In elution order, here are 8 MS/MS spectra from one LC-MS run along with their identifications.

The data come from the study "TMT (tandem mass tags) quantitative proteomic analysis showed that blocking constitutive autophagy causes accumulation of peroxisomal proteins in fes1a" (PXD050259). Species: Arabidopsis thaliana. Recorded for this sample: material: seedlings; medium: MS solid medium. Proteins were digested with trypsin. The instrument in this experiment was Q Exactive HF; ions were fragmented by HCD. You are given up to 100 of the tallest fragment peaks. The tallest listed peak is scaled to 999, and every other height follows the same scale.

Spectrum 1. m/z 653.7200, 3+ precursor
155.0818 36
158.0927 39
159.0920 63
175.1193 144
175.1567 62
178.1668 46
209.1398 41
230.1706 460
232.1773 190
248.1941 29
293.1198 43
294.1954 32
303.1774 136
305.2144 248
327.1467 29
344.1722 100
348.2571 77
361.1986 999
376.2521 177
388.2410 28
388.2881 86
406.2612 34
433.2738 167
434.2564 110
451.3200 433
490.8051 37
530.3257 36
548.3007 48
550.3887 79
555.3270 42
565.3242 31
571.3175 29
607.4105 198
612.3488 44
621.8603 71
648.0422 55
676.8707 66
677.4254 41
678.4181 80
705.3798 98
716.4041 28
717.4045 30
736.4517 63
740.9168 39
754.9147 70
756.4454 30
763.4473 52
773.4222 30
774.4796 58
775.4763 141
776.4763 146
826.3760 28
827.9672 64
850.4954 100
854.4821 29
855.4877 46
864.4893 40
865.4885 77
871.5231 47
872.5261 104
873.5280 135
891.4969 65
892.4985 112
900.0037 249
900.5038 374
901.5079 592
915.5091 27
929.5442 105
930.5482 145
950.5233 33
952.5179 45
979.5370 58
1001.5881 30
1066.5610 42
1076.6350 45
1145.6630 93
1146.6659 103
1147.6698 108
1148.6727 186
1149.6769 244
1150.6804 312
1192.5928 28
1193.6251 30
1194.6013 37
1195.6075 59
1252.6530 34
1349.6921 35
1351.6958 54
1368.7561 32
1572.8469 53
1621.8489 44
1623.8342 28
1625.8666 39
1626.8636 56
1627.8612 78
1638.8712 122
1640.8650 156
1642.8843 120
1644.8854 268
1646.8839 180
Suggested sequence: [TMTpro]-ENK[TMTpro]ENEGVK[TMTpro]
ID confidence: 90%
Competing matches: none
Formula: C66[13C]21H146N16[15N]6O27 | Error: +6.5 ppm | Share of listed intensity explained: 17%
Assignments: y1 at 451.3200, y2 at 550.3887, y3 at 607.4105, y4 at 736.4517, y5 at 850.4954, y6 at 979.5370, y8^2 at 763.4473, b1 at 434.2564, b2 at 548.3007, b3^2 at 490.8051, b4^2 at 555.3270, b5^2 at 612.3488, b6^2 at 676.8707, b7^2 at 705.3798, b8^2 at 754.9147, a1 at 406.2612, parent-NH3^3 at 648.0422, cleaved tag at 305.2144

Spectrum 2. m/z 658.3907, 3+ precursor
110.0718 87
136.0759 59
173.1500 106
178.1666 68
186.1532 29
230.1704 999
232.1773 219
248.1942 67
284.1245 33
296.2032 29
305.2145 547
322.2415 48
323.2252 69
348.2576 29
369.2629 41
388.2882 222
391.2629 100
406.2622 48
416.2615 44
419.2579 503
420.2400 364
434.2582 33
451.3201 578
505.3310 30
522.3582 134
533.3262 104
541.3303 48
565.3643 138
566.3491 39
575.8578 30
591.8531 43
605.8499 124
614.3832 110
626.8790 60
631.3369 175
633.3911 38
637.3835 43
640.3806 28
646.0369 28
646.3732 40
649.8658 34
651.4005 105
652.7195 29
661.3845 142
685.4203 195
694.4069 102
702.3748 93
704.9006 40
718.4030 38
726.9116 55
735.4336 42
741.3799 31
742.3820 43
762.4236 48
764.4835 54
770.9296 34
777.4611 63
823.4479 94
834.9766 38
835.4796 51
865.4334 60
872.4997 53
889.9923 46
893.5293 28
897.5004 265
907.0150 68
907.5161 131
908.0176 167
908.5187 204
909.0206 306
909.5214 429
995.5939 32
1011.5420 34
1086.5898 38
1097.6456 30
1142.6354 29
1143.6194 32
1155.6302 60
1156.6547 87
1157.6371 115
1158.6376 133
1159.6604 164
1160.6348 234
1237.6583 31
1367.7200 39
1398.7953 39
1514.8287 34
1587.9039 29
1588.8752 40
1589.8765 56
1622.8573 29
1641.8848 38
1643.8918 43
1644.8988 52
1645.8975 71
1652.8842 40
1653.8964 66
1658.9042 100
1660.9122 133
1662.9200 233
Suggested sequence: [TMTpro]-DLQGK[TMTpro]EENK[TMTpro]
ID confidence: 99%
Competing matches: none
Formula: C67[13C]21H148N16[15N]6O27 | Error: +4.6 ppm | Share of listed intensity explained: 22%
Assignments: y1 at 451.3201, y2 at 565.3643, y3 at 694.4069, y4 at 823.4479, y8^2 at 777.4611, b1 at 420.2400, b2 at 533.3262, b3 at 661.3845, b4 at 718.4030, b5^2 at 575.8578, b6^2 at 640.3806, b7^2 at 704.9006, a2 at 505.3310, a3 at 633.3911, cleaved tag at 305.2145

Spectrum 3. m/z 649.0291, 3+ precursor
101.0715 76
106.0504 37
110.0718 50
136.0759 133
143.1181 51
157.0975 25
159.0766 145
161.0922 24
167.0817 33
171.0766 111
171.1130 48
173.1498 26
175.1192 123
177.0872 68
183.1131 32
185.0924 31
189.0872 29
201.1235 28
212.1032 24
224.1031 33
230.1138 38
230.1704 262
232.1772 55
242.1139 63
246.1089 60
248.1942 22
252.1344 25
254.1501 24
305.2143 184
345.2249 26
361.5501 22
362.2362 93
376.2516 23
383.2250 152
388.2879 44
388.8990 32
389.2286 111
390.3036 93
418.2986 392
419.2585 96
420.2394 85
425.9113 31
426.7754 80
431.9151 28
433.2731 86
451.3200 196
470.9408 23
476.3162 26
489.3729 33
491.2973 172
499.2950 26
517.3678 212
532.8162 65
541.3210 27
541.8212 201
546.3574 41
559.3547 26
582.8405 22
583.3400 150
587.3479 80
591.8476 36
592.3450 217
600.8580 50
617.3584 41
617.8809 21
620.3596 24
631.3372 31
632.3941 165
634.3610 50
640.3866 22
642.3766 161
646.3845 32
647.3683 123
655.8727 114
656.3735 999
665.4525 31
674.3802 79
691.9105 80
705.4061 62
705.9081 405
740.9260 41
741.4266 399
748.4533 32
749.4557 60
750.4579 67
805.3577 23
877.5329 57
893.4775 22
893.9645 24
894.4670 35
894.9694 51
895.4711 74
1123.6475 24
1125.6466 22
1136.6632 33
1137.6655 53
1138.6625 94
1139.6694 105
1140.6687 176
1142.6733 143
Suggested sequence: [TMTpro]-DK[TMTpro]ETTQVAVTSAS
ID confidence: 99%
Competing matches: none
Formula: C70[13C]14H143N17[15N]4O30 | Error: -0.3 ppm | Share of listed intensity explained: 39%
Assignments: y1 at 106.0504, y2 at 177.0872, b1 at 420.2394, b2^2 at 426.7754, b3^2 at 491.2973, b4^2 at 541.8212, b5^2 at 592.3450, b6^2 at 656.3735, b7^2 at 705.9081, b8^2 at 741.4266, y2-H2O at 159.0766, y3-H2O at 246.1089, b4-H2O^2 at 532.8162, b5-H2O^2 at 583.3400, b6-H2O^2 at 647.3683, Q immonium at 101.0715, cleaved tag at 305.2143

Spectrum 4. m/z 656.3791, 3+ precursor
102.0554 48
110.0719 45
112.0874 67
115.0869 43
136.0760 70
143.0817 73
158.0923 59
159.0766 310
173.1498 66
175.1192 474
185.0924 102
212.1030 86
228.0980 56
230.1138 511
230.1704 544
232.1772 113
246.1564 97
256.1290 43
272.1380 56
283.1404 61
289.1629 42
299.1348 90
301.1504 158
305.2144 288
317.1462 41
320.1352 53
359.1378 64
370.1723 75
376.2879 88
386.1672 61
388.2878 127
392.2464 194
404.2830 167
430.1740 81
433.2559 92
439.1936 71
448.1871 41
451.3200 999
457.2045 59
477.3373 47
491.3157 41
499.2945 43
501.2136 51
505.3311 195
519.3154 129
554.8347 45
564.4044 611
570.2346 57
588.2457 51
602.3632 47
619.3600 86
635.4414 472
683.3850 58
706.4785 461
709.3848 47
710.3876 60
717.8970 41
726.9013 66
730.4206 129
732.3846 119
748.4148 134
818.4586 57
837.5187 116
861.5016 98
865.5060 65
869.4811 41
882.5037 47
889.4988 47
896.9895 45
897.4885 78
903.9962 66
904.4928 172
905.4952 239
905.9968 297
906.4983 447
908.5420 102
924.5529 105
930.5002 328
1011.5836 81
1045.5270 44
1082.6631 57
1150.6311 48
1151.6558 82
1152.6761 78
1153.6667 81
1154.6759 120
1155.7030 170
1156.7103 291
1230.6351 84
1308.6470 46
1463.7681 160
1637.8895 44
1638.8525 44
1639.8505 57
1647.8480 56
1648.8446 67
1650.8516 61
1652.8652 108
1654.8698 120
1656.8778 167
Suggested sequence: [TMTpro]-K[TMTpro]GQDAEQSLLNR
ID confidence: 90%
Competing matches: none
Formula: C71[13C]14H145N21[15N]4O27 | Error: +3.1 ppm | Share of listed intensity explained: 15%
Assignments: y1 at 175.1192, y2 at 289.1629, y5 at 602.3632, y6 at 730.4206, y8 at 930.5002, y9 at 1045.5270, b4^2 at 519.3154, b5^2 at 554.8347, b6^2 at 619.3600, b7^2 at 683.3850, b8^2 at 726.9013, y1-NH3 at 158.0923, y2-NH3 at 272.1380, b8-H2O^2 at 717.8970, E immonium at 102.0554, R-NH3 immonium at 112.0874, cleaved tag at 305.2144

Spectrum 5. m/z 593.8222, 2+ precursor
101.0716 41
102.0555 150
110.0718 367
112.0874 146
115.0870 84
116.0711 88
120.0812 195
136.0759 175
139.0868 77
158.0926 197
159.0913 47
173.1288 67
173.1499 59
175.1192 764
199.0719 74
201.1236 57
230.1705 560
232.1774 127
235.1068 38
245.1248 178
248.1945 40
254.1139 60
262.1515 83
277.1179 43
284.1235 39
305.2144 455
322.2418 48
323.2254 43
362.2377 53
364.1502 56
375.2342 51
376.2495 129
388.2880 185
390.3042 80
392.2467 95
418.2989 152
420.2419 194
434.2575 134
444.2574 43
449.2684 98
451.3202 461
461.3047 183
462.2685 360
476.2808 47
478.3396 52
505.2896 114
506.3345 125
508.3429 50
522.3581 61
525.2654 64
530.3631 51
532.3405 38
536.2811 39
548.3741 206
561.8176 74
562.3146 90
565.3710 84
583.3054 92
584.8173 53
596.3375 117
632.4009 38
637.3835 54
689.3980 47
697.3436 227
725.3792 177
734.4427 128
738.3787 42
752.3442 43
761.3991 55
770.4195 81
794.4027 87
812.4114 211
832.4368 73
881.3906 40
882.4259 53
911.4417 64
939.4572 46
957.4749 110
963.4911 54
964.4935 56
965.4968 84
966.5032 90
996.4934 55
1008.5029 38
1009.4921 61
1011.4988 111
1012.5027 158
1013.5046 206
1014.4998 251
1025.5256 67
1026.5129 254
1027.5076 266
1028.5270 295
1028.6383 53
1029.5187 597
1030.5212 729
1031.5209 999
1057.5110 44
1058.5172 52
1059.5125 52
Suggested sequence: [TMTpro]-GSFESLSR
ID confidence: 99%
Competing matches: none
Formula: C45[13C]7H84N12[15N]2O17 | Error: -1.3 ppm | Share of listed intensity explained: 25%
Assignments: y1 at 175.1192, y2 at 262.1515, y3 at 375.2342, y4 at 462.2685, y6 at 738.3787, b1 at 362.2377, b2 at 449.2684, b3 at 596.3375, b4 at 725.3792, b5 at 812.4114, y1-NH3 at 158.0926, y2-NH3 at 245.1248, y4-H2O at 444.2574, b5-H2O at 794.4027, parent-H2O^2 at 584.8173, E immonium at 102.0555, R-NH3 immonium at 112.0874, F immonium at 120.0812, cleaved tag at 305.2144

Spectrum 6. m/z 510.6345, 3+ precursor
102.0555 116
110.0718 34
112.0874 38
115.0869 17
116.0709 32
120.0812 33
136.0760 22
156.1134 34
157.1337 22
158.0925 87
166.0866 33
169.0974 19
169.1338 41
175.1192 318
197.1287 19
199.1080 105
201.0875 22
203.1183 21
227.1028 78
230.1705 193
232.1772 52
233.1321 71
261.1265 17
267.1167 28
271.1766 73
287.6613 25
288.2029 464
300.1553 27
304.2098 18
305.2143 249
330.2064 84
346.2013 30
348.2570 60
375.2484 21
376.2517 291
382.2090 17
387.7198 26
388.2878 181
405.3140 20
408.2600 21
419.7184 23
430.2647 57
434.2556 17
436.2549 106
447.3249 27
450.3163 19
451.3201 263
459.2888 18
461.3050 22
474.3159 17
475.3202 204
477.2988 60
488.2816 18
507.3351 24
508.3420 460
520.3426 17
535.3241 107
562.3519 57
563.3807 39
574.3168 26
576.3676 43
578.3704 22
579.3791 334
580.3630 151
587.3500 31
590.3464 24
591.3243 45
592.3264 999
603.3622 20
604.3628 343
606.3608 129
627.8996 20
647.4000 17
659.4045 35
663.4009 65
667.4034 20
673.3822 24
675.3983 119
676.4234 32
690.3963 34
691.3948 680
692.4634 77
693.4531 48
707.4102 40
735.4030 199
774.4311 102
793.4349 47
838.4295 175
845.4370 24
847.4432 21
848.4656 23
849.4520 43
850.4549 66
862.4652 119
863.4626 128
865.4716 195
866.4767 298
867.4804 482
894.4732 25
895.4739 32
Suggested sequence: [TMTpro]-ATDVM[Oxidation]IAGK[TMTpro]
ID confidence: 99%
Competing matches: none
Formula: C54[13C]14H118N12[15N]4O20S | Error: +2.4 ppm | Share of listed intensity explained: 40%
Assignments: y1 at 451.3201, y2 at 508.3420, y3 at 579.3791, y4 at 692.4634, b1 at 376.2517, b2 at 477.2988, b3 at 592.3264, b4 at 691.3948, b5 at 838.4295, y3-NH3 at 562.3519, b2-H2O at 459.2888, b3-H2O at 574.3168, b4-H2O at 673.3822, b5-CH4SO at 774.4311, a1 at 348.2570, a4 at 663.4009, cleaved tag at 305.2143

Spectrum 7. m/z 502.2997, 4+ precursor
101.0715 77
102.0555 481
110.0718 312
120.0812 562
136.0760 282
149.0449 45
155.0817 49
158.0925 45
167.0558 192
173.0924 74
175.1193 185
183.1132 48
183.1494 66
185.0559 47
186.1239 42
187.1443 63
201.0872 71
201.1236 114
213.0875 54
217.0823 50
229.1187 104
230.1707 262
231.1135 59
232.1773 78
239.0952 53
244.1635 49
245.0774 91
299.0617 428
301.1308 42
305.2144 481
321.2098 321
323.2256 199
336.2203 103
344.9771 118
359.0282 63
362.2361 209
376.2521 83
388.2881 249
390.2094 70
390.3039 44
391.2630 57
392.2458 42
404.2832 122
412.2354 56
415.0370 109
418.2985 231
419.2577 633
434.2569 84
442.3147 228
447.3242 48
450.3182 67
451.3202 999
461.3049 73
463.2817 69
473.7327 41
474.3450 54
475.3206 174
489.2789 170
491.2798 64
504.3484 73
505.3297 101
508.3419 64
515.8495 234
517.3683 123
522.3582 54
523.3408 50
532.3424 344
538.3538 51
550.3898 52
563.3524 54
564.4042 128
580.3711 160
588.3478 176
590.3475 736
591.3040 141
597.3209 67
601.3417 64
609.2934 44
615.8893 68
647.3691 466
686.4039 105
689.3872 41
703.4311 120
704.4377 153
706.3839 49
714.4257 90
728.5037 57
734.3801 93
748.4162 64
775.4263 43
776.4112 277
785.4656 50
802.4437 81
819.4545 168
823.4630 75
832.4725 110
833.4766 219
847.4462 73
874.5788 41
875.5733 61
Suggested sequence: [TMTpro]-NLDEAEFK[TMTpro]K[TMTpro]
ID confidence: 99%
Competing matches: none
Formula: C72[13C]21H151N15[15N]6O26 | Error: +1.6 ppm | Share of listed intensity explained: 37%
Assignments: y1 at 451.3202, y2^2 at 442.3147, y3^2 at 515.8495, y4^2 at 580.3711, y5^2 at 615.8893, b1 at 419.2577, b2 at 532.3424, b3 at 647.3691, b4 at 776.4112, b5 at 847.4462, y8-H2O^2 at 785.4656, a1 at 391.2630, a2 at 504.3484, a4 at 748.4162, a5 at 819.4545, E immonium at 102.0555, F immonium at 120.0812, cleaved tag at 305.2144

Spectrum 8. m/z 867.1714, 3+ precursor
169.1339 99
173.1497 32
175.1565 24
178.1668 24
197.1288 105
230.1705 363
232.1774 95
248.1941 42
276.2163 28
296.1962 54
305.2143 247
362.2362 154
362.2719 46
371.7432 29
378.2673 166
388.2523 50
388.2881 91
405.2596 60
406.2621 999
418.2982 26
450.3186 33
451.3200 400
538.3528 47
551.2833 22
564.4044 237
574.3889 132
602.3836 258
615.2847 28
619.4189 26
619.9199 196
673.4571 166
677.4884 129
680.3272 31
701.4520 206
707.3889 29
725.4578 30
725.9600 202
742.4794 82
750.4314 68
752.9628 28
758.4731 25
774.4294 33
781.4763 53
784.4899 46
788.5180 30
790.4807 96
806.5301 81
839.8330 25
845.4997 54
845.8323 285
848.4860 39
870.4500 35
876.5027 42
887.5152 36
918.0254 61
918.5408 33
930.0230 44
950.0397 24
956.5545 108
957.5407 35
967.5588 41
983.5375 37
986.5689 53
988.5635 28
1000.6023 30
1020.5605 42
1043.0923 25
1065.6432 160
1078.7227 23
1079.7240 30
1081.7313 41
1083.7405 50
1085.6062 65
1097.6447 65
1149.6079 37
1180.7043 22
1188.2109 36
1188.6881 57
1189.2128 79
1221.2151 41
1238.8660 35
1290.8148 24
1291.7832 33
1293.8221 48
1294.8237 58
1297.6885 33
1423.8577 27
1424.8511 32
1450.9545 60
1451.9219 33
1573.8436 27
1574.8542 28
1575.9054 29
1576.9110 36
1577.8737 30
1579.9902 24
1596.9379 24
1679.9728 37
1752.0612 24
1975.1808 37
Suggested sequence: [TMTpro]-TPVVM[Oxidation]GDEPDK[TMTpro]EILK[TMTpro]
ID confidence: 90%
Competing matches: none
Formula: C97[13C]21H198N20[15N]6O35S | Error: +6.3 ppm | Share of listed intensity explained: 56%
Assignments: y1 at 451.3200, y2 at 564.4044, y3 at 677.4884, y4 at 806.5301, y5^2 at 619.9199, y7^2 at 725.9600, y8^2 at 790.4807, y10^2 at 876.5027, b1 at 406.2621, b3 at 602.3836, b4 at 701.4520, b5 at 848.4860, y4-H2O at 788.5180, y8-H2O^2 at 781.4763, b5-CH4SO at 784.4899, a1 at 378.2673, a3 at 574.3889, a4 at 673.4571, parent-CH4SO^3 at 845.8323, internal PV-CO at 169.1339, internal PV at 197.1288, internal PVV at 296.1962, internal PVVM[Oxidation]GD at 615.2847, internal EPDK[TMTpro] at 774.4294, internal PDK[TMTpro]EI at 887.5152, internal PDK[TMTpro]EIL at 1000.6023, cleaved tag at 305.2143